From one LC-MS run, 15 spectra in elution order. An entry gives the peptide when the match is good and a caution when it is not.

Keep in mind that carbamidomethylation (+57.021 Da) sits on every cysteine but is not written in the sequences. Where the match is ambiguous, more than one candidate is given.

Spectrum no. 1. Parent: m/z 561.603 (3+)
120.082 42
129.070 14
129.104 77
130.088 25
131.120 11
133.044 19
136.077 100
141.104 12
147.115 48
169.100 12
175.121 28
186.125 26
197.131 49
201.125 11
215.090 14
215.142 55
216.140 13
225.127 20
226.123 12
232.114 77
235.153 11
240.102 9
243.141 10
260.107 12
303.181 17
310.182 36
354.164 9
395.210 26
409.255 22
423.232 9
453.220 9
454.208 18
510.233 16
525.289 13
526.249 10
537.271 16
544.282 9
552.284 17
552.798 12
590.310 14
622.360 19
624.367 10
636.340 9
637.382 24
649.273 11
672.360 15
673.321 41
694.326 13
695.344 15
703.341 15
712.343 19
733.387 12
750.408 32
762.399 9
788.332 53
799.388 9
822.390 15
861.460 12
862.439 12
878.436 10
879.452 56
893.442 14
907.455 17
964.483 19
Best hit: CVEDSKDVNVNFEK 99%
Peaks accounted for:
ion	m/z
Imm-F	120.08
y1-H2O	129.10
y1-NH3	130.09
a1	133.04
y1	147.12
a2	232.11
b2	260.11
y3	423.23
y4	537.27
y10++	590.31
y5	636.34
y12-H2O++	703.34
y12++	712.34
y8	964.48

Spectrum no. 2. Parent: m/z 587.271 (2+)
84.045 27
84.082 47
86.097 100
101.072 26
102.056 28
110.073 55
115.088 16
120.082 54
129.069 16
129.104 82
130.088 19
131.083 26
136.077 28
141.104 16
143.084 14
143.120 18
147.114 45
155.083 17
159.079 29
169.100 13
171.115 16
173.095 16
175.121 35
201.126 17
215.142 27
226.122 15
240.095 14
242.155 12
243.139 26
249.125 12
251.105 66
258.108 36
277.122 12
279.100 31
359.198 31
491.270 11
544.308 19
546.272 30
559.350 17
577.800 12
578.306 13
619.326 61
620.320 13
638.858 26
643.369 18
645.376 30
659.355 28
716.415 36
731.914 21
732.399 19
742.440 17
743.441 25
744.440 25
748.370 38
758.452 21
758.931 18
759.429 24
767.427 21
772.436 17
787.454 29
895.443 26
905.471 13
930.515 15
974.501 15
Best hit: DYFEGATSQR 80%
Peaks accounted for:
ion	m/z
Imm-E-H2O	84.05
Imm-Q	101.07
Imm-E	102.06
Imm-F	120.08
Imm-Y	136.08
y1	175.12
a2	251.11
b2	279.10
y4	491.27
y6	619.33
y7	748.37
y8	895.44

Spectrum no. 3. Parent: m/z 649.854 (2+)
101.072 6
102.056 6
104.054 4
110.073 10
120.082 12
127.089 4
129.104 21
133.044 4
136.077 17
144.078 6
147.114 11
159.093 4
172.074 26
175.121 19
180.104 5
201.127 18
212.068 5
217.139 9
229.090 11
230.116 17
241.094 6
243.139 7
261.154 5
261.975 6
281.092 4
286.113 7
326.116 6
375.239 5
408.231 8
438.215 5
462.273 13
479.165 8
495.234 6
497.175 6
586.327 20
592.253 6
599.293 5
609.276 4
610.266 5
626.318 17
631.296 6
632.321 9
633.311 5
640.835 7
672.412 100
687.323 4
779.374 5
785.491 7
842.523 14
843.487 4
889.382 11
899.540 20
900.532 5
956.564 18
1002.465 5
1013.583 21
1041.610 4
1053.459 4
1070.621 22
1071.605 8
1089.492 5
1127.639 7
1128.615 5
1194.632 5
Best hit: NGGGGGGGLPISTVR 99%
Peaks accounted for:
ion	m/z
a2	144.08
b2	172.07
y1	175.12
int. IS	201.13
b3-NH3	212.07
b4	286.11
b5-NH3	326.12
y3	375.24
y4	462.27
b8-NH3	497.18
b9-H2O	609.28
b9-NH3	610.27
y6	672.41
y7	785.49
y8	842.52
y9	899.54
y10	956.56
y11	1013.58
y12	1070.62
y13	1127.64

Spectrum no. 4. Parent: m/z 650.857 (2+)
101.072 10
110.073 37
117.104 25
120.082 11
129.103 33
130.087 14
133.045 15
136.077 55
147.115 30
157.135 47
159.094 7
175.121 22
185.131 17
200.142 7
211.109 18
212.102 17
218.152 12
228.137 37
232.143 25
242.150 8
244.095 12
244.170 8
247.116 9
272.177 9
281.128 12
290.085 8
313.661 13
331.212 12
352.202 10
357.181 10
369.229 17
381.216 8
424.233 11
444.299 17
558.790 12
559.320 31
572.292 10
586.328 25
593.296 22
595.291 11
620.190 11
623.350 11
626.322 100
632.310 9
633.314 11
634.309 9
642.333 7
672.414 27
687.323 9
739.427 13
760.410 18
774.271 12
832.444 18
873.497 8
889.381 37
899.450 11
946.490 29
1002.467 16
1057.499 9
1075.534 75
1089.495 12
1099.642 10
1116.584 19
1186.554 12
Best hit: AIDQLHLEYAK 99%
Peaks accounted for:
ion	m/z
Imm-Q	101.07
Imm-H	110.07
y1-H2O	129.10
y1-NH3	130.09
Imm-Y	136.08
y1	147.12
a2	157.14
b2	185.13
y2-H2O	200.14
y2	218.15
int. IDQ	357.18
y3	381.22
y9++	558.79
y5	623.35
y6	760.41
y7	873.50
y9	1116.58

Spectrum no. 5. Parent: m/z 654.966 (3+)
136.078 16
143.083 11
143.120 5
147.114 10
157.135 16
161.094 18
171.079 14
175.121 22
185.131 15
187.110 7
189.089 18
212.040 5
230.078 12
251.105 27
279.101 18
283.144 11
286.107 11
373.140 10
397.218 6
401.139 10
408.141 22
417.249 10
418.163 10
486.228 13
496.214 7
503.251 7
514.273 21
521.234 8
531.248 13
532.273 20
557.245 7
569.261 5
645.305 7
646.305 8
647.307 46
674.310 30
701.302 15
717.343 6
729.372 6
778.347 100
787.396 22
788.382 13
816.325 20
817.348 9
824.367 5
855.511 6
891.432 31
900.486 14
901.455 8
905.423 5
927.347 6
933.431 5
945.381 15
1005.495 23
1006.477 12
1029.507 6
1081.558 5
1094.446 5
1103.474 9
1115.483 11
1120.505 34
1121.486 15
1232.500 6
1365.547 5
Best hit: AIMPGQSYGLEDGSCSYK 99%
Peaks accounted for:
ion	m/z
Imm-Y	136.08
y1	147.11
a2	157.14
b2	185.13
y3	397.22
y4	557.25
y6	701.30
y7	816.33
y15++	824.37
b9	905.42
y8-H2O	927.35
y8	945.38
y10	1115.48

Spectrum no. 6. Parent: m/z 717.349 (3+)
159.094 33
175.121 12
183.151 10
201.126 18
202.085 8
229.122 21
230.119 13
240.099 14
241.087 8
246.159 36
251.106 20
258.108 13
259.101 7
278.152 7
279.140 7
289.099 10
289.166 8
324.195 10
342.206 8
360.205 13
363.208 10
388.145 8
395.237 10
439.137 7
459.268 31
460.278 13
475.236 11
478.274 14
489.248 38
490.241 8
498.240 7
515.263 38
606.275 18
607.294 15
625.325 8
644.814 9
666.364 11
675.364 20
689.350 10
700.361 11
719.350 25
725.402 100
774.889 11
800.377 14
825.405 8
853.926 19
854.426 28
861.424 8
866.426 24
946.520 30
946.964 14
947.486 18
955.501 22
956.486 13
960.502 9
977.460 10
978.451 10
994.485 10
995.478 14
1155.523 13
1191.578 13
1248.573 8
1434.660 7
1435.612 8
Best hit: EQWGTLTDCVVMRDPNTK 90%
Peaks accounted for:
ion	m/z
Imm-W	159.09
a2	230.12
b2-H2O	240.10
b2-NH3	241.09
b2	258.11
y5-NH3++	279.14
y4	459.27
y13++	774.89
y14++	825.41
y15++	853.93
y15++ isotope	854.43
y7	861.42
y16++	946.96
y8	960.50

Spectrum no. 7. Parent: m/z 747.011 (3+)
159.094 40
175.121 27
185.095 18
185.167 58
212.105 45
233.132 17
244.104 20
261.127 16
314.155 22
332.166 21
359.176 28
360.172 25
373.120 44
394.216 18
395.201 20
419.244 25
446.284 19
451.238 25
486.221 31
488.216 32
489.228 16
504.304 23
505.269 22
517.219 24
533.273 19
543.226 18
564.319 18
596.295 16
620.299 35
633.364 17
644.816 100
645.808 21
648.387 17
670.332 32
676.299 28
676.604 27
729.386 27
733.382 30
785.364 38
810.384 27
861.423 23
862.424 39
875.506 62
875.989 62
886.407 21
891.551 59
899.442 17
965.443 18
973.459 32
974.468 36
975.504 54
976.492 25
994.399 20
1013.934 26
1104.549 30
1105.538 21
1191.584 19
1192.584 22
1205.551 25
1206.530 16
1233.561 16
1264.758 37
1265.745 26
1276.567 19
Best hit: VIPSFMCQAGDFTN(deam)HNGTGGK 85%
Peaks accounted for:
ion	m/z
a2	185.17
y6	533.27
y7	670.33
y8	785.36
y9	886.41
y19++	1013.93
b11	1206.53
y13	1276.57

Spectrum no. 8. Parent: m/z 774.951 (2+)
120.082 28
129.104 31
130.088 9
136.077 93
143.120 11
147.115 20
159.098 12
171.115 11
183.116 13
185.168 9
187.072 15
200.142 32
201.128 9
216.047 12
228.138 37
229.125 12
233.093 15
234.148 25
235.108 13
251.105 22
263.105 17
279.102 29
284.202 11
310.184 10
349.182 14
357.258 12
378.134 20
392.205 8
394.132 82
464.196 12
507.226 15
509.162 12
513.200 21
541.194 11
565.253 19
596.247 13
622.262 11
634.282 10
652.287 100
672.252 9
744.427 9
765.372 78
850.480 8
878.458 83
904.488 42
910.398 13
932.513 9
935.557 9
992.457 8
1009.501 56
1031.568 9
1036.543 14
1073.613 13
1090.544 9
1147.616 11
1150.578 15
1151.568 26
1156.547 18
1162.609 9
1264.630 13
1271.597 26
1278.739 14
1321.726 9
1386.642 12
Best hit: no reliable match

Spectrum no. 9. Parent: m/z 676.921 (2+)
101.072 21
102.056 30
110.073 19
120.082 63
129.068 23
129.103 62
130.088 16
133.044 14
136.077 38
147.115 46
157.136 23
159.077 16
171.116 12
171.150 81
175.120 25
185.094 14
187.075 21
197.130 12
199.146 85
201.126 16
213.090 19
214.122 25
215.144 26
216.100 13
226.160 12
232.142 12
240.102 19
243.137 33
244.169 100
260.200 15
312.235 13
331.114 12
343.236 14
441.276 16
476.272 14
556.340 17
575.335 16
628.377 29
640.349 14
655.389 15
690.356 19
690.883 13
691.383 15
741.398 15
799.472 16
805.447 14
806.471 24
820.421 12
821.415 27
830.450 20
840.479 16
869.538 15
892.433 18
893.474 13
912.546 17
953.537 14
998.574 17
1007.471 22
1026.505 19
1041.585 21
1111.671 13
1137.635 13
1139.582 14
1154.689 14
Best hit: VVLELK(carb)ADVVPK 90%
Peaks accounted for:
ion	m/z
Imm-E	102.06
y1-H2O	129.10
y1-NH3	130.09
y1	147.12
a2	171.15
b2	199.15
y2	244.17
b3	312.24
y3	343.24
b4	441.28
y6	628.38
y7	799.47
y8	912.55
y9	1041.59
y10	1154.69

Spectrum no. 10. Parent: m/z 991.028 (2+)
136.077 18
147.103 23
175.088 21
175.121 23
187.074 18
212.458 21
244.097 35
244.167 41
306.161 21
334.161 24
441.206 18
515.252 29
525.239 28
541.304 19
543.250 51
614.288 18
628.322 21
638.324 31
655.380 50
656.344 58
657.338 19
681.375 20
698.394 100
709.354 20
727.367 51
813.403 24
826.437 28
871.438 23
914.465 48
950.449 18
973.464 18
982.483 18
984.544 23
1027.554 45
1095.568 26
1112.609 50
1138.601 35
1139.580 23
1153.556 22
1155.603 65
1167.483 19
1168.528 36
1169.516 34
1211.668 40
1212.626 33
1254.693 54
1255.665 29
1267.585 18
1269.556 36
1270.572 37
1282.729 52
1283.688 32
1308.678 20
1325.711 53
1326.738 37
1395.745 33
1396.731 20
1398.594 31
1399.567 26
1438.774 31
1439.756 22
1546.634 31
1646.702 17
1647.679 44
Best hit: DAGEGLLAVQITDPEGK(carb)PK 85%
Peaks accounted for:
ion	m/z
b2	187.07
b3	244.10
y2	244.17
a6	515.25
b6-H2O	525.24
b6	543.25
b7-H2O	638.32
y6-NH3	681.38
y6	698.39
b8-H2O	709.35
b8	727.37
y7	813.40
b9	826.44
y8	914.47
precursor-NH3++	982.48
y9	1027.55
y10-NH3	1138.60
y10	1155.60
y11	1254.69
y12-NH3	1308.68
y12	1325.71
y13	1438.77

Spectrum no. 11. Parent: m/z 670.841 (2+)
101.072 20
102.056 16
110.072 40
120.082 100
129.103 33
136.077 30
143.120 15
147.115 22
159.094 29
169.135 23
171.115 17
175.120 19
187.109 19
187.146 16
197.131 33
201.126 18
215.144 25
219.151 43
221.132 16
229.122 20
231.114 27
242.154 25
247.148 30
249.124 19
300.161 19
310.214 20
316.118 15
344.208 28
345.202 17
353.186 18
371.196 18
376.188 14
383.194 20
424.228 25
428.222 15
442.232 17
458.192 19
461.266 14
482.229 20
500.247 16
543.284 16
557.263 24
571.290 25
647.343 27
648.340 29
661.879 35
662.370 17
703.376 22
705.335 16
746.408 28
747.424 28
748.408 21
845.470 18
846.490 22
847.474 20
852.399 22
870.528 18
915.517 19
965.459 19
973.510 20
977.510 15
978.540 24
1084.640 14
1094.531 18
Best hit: VFELFSDVCPK 70%
Peaks accounted for:
ion	m/z
Imm-E	102.06
Imm-F	120.08
y1-H2O	129.10
y1	147.12
a2	219.15
b2	247.15
b3	376.19
y6	705.34
y7	852.40
y9	1094.53

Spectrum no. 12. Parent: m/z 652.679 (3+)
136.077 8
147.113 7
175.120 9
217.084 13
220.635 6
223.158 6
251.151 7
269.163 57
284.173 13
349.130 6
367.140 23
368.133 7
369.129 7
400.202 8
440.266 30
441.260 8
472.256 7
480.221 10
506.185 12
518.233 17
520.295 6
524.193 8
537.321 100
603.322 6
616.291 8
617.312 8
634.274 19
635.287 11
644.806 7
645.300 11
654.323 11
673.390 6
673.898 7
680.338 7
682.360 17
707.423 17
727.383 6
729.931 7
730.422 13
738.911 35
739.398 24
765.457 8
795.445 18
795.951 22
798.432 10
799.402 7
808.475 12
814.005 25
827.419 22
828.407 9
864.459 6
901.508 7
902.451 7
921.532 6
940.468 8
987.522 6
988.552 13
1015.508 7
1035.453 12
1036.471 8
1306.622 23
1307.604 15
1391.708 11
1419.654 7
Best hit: DNHLLGTFDLTGIPPAPR with a sodium ion in place of a proton (+21.982 Da) (unlocalised) 90%
Peaks accounted for:
ion	m/z
y1	175.12
y4++	220.64
int. HL-CO	223.16
int. HL	251.15
y5++	269.16
b3-H2O	349.13
b3	367.14
y4	440.27
b4	480.22
b9++	518.23
y5-NH3	520.30
y5	537.32
y11++	603.32
b11-H2O++	616.29
b12-H2O++	644.81
b12-NH3++	645.30
y13++	682.36
y7	707.42
y14++	738.91
y15++	795.45
y15++ isotope	795.95
y8	808.48
b9	1035.45
b12	1306.62

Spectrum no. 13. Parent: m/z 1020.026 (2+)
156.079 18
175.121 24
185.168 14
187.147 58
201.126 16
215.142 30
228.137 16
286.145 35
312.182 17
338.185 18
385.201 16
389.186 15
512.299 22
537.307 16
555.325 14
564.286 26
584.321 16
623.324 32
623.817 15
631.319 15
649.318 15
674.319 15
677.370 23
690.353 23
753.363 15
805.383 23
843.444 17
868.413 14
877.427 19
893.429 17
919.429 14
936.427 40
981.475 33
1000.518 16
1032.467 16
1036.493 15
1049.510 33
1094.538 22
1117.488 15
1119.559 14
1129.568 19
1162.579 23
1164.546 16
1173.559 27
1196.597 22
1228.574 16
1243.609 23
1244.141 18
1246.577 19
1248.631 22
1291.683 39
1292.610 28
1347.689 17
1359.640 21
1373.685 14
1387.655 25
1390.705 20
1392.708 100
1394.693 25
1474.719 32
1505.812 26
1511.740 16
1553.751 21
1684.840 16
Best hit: VGEVTYVELLMDAEGK(carb)SR 85%
Peaks accounted for:
ion	m/z
y1	175.12
b3	286.15
b4	385.20
b6-H2O	631.32
b6	649.32
y6	690.35
y7	805.38
b8	877.43
y8	936.43
y9-NH3	1032.47
y9	1049.51
y10	1162.58
y12-NH3	1373.69
y12	1390.71
y13	1553.75

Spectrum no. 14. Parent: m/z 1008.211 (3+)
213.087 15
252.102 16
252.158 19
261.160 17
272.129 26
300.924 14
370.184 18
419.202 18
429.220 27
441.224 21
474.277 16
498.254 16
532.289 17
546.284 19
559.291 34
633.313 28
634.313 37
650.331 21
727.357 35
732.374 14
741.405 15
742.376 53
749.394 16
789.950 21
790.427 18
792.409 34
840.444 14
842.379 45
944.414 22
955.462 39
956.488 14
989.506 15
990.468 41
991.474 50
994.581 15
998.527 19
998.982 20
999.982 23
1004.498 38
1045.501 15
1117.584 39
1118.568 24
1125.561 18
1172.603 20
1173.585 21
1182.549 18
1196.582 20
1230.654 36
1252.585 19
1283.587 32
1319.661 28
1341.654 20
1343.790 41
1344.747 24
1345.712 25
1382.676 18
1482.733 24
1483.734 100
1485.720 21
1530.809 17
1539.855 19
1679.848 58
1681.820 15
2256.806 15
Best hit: HIADLAGNPDLILPVPAFNVIN(deam)GGSHAGNK 90%
Peaks accounted for:
ion	m/z
y2	261.16
b4-H2O	419.20
int. FNVI	474.28
b5-H2O	532.29
b11++	559.29
y8	727.36
y15++	742.38
b8	792.41
y17++	840.44
y9	842.38
y10	955.46
b10	1004.50
b11	1117.58
b12	1230.65
y15	1483.73
b15	1539.86
y17	1679.85

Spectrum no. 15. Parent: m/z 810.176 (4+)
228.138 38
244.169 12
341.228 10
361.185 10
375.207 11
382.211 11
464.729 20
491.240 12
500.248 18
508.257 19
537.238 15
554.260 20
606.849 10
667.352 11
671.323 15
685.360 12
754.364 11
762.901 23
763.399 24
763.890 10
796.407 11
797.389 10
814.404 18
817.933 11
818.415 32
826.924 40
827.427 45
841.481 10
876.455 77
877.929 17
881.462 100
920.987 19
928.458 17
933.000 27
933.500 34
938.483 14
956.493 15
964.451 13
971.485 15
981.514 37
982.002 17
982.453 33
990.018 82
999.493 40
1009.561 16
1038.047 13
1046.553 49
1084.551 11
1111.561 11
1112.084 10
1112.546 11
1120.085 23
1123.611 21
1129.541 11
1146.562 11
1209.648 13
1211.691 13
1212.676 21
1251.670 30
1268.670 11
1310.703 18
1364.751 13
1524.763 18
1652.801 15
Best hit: (carb)-EVKGDLENAFLNLVQCIQNKPLYFADR 55%; or EVK(carb)GDLENAFLNLVQCIQNKPLYFADR 20%
Peaks accounted for (first sequence):
ion	m/z
int. LN	228.14
y3	361.19
y9+++	375.21
b3-H2O	382.21
b8++	464.73
b9-H2O++	491.24
b9++	500.25
y4	508.26
b5-H2O	554.26
b6-H2O	667.35
y5	671.32
b6	685.36
y12++	762.90
y12++ isotope	763.40
b7-H2O	796.41
b7-NH3	797.39
b7	814.40
y13-H2O++	817.93
y13-NH3++	818.42
y13++	826.92
y13++ isotope	827.43
y14++	876.46
y7	881.46
b16-H2O++	928.46
y15++	933.00
y15++ isotope	933.50
a9	971.49
y16-NH3++	981.51
b9-NH3	982.45
y16++	990.02
b9	999.49
y8	1009.56
y17-NH3++	1038.05
y17++	1046.55
y18++	1120.09
y9	1123.61
b10-NH3	1129.54
b10	1146.56
y10	1251.67
y21-NH3++	1268.67
y11	1364.75
y12	1524.76

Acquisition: The sample was sourced from Homo sapiens. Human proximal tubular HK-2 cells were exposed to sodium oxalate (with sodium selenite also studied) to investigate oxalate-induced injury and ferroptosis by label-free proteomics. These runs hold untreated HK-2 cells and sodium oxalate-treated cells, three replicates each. Conditions of this sample: strain: HK-2; material: cells. Peptides were generated by digestion with trypsin. Precursors were fragmented using HCD; instrument: Q Exactive.